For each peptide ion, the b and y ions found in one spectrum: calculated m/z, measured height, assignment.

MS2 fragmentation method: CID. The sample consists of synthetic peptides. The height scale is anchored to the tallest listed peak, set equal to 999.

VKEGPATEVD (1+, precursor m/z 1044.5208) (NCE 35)
357.2133:10 "b3"
463.2035:20 "y4"
511.2875:20 "b5"
582.3246:80 "b6"
631.2933:120 "y6"
683.3723:150 "b7"
688.3148:280 "y7"
812.4149:500 "b8"
817.3574:160 "y8"
911.4833:999 "b9"
945.4524:80 "y9"

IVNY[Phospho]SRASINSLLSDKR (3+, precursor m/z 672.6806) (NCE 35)
213.1598:20 "b2"
303.2139:190 "y2"
309.6821:10 "y5^2"
327.2027:10 "b3"
366.2242:10 "y6^2"
409.7402:10 "y7^2"
418.2408:20 "y3"
466.7616:50 "y8^2"
486.2209:20 "b8^2"
505.2729:120 "y4"
523.3036:20 "y9^2"
542.7630:40 "b9^2"
566.8196:30 "y10^2"
570.2324:30 "b4"
599.7844:60 "b10^2"
602.3383:140 "y11^2"
618.3569:190 "y5"
643.3005:70 "b11^2"
657.2643:30 "b5"
699.8425:20 "b12^2"
723.9048:70 "y13^2"
731.4410:50 "y6"
756.3845:30 "b13^2"
799.9005:10 "b14^2"
813.3655:20 "b6"
818.4730:50 "y7"
845.4196:70 "y14^2"
857.4140:140 "b15^2"
884.4026:30 "b7"
902.4411:999 "y15^2"
932.5160:50 "y8"
951.9753:150 "y16^2"
971.4346:30 "b8"
1084.5187:30 "b9"
1198.5616:30 "b10"

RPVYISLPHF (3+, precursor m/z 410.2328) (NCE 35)
166.0863:30 "y1"
254.1611:140 "b2"
257.1446:40 "y4^2"
258.6501:40 "b4^2"
300.6606:360 "y5^2"
303.1452:10 "y2"
315.1921:599 "b5^2"
353.2296:120 "b3"
357.2027:240 "y6^2"
358.7081:310 "b6^2"
400.1979:809 "y3"
415.2502:320 "b7^2"
438.7343:50 "y7^2"
488.2686:240 "y8^2"
513.2820:170 "y4"
516.2929:789 "b4"
532.3060:50 "b9^2"
536.7949:10 "y9^2"
600.3140:999 "y5"
629.3770:180 "b5"
713.3981:80 "y6"
716.4090:70 "b6"

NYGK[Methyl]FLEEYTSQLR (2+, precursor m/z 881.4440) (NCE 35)
278.1135:20 "b2"
288.2030:60 "y2"
335.1350:20 "b3"
416.2616:50 "y3"
477.2456:50 "b4"
498.2453:20 "b8^2"
503.2936:100 "y4"
513.2485:20 "y8^2"
569.7906:20 "y9^2"
604.3413:200 "y5"
624.3140:280 "b5"
630.3008:60 "b10^2"
643.3248:40 "y10^2"
714.3801:240 "y11^2"
737.3981:300 "b6"
737.8461:70 "b12^2"
742.8908:669 "y12^2"
767.4046:559 "y6"
794.3881:30 "b13^2"
824.4225:390 "y13^2"
866.4407:420 "b7"
896.4472:609 "y7"
995.4833:190 "b8"
1025.4899:609 "y8"
1138.5739:749 "y9"
1158.5466:90 "b9"
1259.5942:80 "b10"
1285.6423:999 "y10"
1346.6263:20 "b11"
1427.7529:90 "y11"
1474.6849:40 "b12"
1484.7744:140 "y12"
1587.7689:70 "b13"

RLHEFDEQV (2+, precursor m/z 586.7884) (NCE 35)
246.1448:20 "y2"
270.1924:30 "b2"
399.6983:170 "b6^2"
407.2514:70 "b3"
464.2196:80 "b7^2"
490.2144:10 "y4"
528.2489:999 "b8^2"
536.2939:80 "b4"
637.2828:20 "y5"
683.3624:80 "b5"
766.3254:10 "y6"
798.3893:100 "b6"
903.3843:20 "y7"
927.4319:110 "b7"
1055.4905:10 "b8"

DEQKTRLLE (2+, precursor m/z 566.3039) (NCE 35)
245.0768:220 "b2"
261.1445:90 "y2"
373.1354:130 "b3"
374.2286:40 "y3"
379.6932:110 "b6^2"
380.2398:50 "y6^2"
436.2352:999 "b7^2"
444.2691:360 "y7^2"
492.7773:639 "b8^2"
501.2303:130 "b4"
508.7904:509 "y8^2"
530.3297:260 "y4"
602.2780:60 "b5"
631.3774:829 "y5"
758.3792:150 "b6"
759.4723:549 "y6"
871.4632:190 "b7"
887.5309:130 "y7"
984.5472:150 "b8"

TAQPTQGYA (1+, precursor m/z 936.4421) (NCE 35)
438.1983:40 "y4"
499.2511:30 "b5"
627.3097:180 "b6"
636.2988:999 "y6"
684.3311:100 "b7"
764.3574:240 "y7"
847.3945:509 "b8"

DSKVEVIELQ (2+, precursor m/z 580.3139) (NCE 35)
203.0663:10 "b2"
260.1605:220 "y2"
331.1612:20 "b3"
386.2160:10 "b7^2"
389.2031:420 "y3"
430.2296:60 "b4"
450.7373:80 "b8^2"
479.2844:40 "y8^2"
502.2871:420 "y4"
507.2793:220 "b9^2"
522.8004:120 "y9^2"
559.2722:260 "b5"
601.3555:140 "y5"
658.3406:450 "b6"
730.3981:70 "y6"
771.4247:999 "b7"
829.4666:50 "y7"
900.4673:390 "b8"
957.5615:40 "y8"
1013.5513:589 "b9"

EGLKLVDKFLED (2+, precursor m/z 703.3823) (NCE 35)
263.0874:125 "y2"
300.1554:62 "b3"
376.1714:104 "y3"
428.2504:125 "b4"
433.2187:42 "y7^2"
442.2660:42 "b8^2"
489.7608:62 "y8^2"
515.8002:83 "b9^2"
523.2399:541 "y4"
541.3344:291 "b5"
553.8082:291 "y9^2"
572.3422:312 "b10^2"
610.3503:229 "y10^2"
636.8635:958 "b11^2"
638.8610:541 "y11^2"
640.4028:416 "b6"
651.3348:603 "y5"
755.4298:395 "b7"
766.3618:624 "y6"
865.4302:999 "y7"
883.5247:250 "b8"
978.5142:791 "y8"
1030.5931:375 "b9"
1106.6093:166 "y9"
1143.6772:520 "b10"
1219.6932:42 "y10"
1276.7147:83 "y11"

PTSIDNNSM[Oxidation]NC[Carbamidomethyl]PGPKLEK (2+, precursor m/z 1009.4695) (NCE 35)
389.2395:145 "y3"
399.2238:48 "b4"
514.2507:419 "b5"
517.3344:32 "y4"
614.3872:193 "y5"
628.2937:64 "b6"
671.4086:129 "y6"
695.8263:97 "y12^2"
742.3366:64 "b7"
752.8478:177 "y13^2"
768.4614:999 "y7"
810.3613:145 "y14^2"
815.3534:32 "b15^2"
829.3687:48 "b8"
866.9033:97 "y15^2"
871.8954:145 "b16^2"
910.4193:612 "y16^2"
928.4921:354 "y8"
936.4167:435 "b17^2"
960.9431:258 "y17^2"
1042.5350:145 "y9"
1090.4470:113 "b10"
1189.5704:177 "y10"
1250.4777:145 "b11"
1276.6024:306 "y11"
1390.6454:193 "y12"
1404.5519:64 "b13"
1504.6882:822 "y13"
1619.7152:274 "y14"
1629.6996:129 "b15"
1732.7993:32 "y15"
1742.7837:48 "b16"
1819.8313:48 "y16"

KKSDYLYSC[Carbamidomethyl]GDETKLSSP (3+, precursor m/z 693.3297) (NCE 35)
203.1026:10 "y2"
449.7371:30 "b7^2"
459.2562:30 "b4"
467.2298:20 "y9^2"
493.2531:10 "b8^2"
531.3137:30 "y5"
547.2451:20 "y10^2"
573.2684:60 "b9^2"
590.7612:30 "y11^2"
601.7792:20 "b10^2"
622.3195:30 "b5"
632.3614:50 "y6"
659.2926:110 "b11^2"
672.2928:70 "y12^2"
723.8139:70 "b12^2"
728.8348:10 "y13^2"
735.4036:50 "b6"
761.4039:40 "y7"
774.3378:60 "b13^2"
810.3665:20 "y14^2"
838.3853:70 "b14^2"
867.8800:20 "y15^2"
876.4309:40 "y8"
894.9273:80 "b15^2"
898.4669:70 "b7"
933.4524:70 "y9"
938.4433:410 "b16^2"
975.4435:30 "y17^2"
981.9593:999 "b17^2"
985.4989:30 "b8"
1093.4830:20 "y10"
1180.5150:20 "y11"

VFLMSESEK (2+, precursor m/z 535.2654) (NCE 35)
247.1441:330 "b2"
360.2282:160 "b3"
363.1874:80 "y3"
412.1969:50 "y7^2"
485.7311:50 "y8^2"
491.2686:70 "b4"
492.2300:50 "y4"
578.3007:10 "b5"
579.2620:190 "y5"
707.3433:20 "b6"
710.3026:400 "y6"
823.3866:999 "y7"
923.4179:40 "b8"
970.4550:50 "y8"